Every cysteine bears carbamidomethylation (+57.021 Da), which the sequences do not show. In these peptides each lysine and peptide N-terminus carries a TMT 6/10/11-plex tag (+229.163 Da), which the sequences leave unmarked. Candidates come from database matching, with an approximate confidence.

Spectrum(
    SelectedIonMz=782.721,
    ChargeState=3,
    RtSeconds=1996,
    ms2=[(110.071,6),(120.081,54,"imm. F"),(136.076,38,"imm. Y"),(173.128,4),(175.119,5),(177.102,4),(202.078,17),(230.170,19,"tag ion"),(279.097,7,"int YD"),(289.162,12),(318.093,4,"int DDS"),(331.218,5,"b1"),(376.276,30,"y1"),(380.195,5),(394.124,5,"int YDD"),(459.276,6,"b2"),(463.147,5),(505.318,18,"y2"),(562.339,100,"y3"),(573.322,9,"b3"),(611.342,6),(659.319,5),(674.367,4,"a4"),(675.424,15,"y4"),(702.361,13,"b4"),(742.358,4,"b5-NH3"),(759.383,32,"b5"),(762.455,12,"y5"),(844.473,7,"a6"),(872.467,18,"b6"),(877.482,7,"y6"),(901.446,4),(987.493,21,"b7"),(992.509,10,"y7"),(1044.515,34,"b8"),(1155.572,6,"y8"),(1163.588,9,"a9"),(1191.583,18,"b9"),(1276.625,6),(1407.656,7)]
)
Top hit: TQNEGIDGFYDDSIGEK
Chance of being right: 0.99
Next best: none
Modified residues: only the fixed ones
Elemental formula: C96[13C]8H158N22[15N]2O37
Monoisotopic mass: 2345.1429 Da
Explained intensity: 85%
Backbone bonds with an ion: 16 of 16
Source protein: Glycosyltransferase (EU348_16715, A0A411DQY0)
Precursor neutral mass: 2345.141 Da
Peptide ends: one end was not made by the enzyme

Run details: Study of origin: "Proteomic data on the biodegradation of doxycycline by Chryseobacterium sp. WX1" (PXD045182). Species: Chryseobacterium sp. P567. Conditions of this sample: strain: WX1; material: cells; time: 24 h; medium: doxycycline degradation medium. The protease used was trypsin. Fragmentation was carried out by HCD, with Orbitrap Exploris 480 as the instrument.